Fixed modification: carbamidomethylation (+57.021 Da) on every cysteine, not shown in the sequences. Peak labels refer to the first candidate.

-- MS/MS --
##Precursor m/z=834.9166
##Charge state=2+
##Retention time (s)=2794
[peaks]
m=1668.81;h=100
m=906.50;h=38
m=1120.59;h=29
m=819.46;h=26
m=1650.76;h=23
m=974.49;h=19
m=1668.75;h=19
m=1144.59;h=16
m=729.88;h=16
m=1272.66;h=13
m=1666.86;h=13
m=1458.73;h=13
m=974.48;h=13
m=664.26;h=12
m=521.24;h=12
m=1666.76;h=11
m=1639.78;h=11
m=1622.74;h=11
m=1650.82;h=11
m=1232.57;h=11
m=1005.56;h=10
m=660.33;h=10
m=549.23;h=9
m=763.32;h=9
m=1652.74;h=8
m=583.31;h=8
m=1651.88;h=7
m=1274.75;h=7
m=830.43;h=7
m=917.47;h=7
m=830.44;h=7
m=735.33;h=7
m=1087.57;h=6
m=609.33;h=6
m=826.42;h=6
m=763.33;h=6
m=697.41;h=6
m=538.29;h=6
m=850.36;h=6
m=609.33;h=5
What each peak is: 538.29 is y4, 609.33 is y5 +A, 819.46 is y7 +PI, 906.50 is y8 +S, 1005.56 is y9 +V, 1120.59 is y10 +D, 549.23 is b6, 664.26 is b7 +D, 763.32 is b8 +V, 850.36 is b9 +S, 735.33 is a8, 1668.81 is precursor
Possible identities: {"YGDGGVDVSPIADLYK": "90%"}
Modifications: none | Formula: C75H113N17O26 | Precursor mass error: +8.6 ppm | Intensity explained: 46% | Bonds covered: 6 of 15 | Protein match: NH(3)-dependent NAD(+) synthetase (nadE, A0A3M7L9J0) | Species: Chryseobacterium nematophagum | Stretches of unproven order: Y1-V6, P10-I11, D13-K16

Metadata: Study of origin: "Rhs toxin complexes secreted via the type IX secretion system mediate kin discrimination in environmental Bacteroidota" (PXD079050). Material from Chryseobacterium nematophagum was analysed. The sample: material: culture supernatant (secreted proteins); time: overnight culture; extract: TCA precipitation. Digestion enzyme: trypsin. Spectra from timsTOF HT.